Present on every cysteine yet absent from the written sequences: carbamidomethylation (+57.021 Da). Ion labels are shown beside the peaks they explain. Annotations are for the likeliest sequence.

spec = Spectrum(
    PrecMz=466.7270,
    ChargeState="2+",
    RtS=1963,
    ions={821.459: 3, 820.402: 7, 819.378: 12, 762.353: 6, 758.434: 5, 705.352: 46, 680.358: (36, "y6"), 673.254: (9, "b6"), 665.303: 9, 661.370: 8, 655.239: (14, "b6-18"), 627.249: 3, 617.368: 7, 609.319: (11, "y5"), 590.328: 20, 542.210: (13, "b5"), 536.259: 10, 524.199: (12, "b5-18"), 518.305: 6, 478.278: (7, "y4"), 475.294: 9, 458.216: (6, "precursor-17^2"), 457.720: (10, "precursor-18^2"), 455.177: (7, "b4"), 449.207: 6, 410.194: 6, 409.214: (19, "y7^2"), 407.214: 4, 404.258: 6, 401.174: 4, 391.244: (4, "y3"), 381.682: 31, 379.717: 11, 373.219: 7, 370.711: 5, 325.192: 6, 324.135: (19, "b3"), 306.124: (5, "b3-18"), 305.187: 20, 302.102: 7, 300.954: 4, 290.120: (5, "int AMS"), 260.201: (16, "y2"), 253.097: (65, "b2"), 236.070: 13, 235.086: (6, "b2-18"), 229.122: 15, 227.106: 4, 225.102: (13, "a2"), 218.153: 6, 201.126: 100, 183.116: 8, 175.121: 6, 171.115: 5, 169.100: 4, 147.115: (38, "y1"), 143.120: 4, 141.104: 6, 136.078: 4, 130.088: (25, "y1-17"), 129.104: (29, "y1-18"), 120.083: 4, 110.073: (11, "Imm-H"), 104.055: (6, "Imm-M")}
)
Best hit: DHAMSMLK [0.99]
Chemical formula: C38H65N11O12S2; Mass error: +14.9 ppm; Share of listed intensity explained: 46%; Backbone bonds with an ion: 7 of 7; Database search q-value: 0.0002; From protein: Peptide chain release factor 2 (prfB, A0A291BYI4); Protein positions: 277-284; Organism: Brochothrix thermosphacta; Precursor neutral mass: 931.439 Da; Order taken from the database: none

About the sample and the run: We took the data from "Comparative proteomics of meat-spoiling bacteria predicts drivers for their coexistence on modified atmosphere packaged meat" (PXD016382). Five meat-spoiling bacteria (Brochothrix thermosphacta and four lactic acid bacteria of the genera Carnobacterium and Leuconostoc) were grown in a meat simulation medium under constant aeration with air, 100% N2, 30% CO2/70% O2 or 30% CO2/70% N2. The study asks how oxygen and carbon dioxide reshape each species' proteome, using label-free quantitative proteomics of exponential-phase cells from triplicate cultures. Cells lysed in 8 M urea by bead beating, reduced (DTT), alkylated (chloroacetamide), trypsin digested, desalted; nanoLC C18 50 min gradient on Q Exactive HF-X, DDA, HCD, positive mode, label-free quantification. The sample: material: bacterial cells; medium: meat simulation medium; time: exponential growth phase. Cleaved with trypsin. Spectra were acquired by HCD fragmentation; the instrument was Q Exactive HF-X.